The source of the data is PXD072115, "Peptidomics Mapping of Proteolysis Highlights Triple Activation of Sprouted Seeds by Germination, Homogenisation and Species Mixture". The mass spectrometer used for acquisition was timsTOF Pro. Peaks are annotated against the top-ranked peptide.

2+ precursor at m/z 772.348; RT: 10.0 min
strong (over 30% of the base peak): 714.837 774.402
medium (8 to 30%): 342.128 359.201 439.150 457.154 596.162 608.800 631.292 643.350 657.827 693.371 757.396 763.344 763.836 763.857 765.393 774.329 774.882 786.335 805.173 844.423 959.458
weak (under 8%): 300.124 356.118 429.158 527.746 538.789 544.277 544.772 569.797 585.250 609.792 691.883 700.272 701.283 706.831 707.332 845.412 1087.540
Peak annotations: 359.20 (y3+); 643.35 (y6+); 757.40 (y7+); 844.42 (y8+); 959.46 (y9+); 1087.54 (y10+); 544.28 (y10++); 608.80 (y11++); 714.84 (y13++); 457.15 (b4+); 585.25 (b5+); 700.27 (b6+); 439.15 (b4-H2O+); 300.12 (a3+); 429.16 (a4+); 763.34 (precursor-H2O++); 763.84 (precursor-NH3++); 342.13 (int PDE)
Hits:
1. DPDEKDSNGNLPSR (99%)
Molecular formula: C61H98N20O27; Calculated monoisotopic mass: 1542.6910 Da; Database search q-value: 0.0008; Specificity: one end was not made by the enzyme; Stretches of unproven order: P2-D3, G9-L11, P12-R14